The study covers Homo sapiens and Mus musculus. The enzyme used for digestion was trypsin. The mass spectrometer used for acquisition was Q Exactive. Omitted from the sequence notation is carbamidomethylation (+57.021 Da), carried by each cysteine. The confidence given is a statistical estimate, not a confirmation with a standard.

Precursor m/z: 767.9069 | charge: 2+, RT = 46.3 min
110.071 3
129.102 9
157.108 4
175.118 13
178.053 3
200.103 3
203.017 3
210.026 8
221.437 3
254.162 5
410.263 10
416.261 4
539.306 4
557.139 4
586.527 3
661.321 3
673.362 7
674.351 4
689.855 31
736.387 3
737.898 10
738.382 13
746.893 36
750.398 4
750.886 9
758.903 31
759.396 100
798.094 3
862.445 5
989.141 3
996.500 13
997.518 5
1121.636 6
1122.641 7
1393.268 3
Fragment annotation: 175.118 [y1], 416.261 [y3], 673.362 [y5], 996.500 [y8], 689.855 [y11 2+], 254.162 [b2], 410.263 [b3], 539.306 [b4], 862.445 [b7], 157.108 [y1-H2O], 758.903 [precursor-H2O 2+], 759.396 [precursor-NH3 2+]
Putative peptide: RPREPPEQELQR (0.99)
Mods: none; Calculated mass: 1533.8012 Da; Bonds covered: 7 of 11; Protein: Retinitis pigmentosa 9 protein (RP9, Q8TA86); Location: 17-28; Protein's organism: Homo sapiens; Measured neutral mass: 1533.799 Da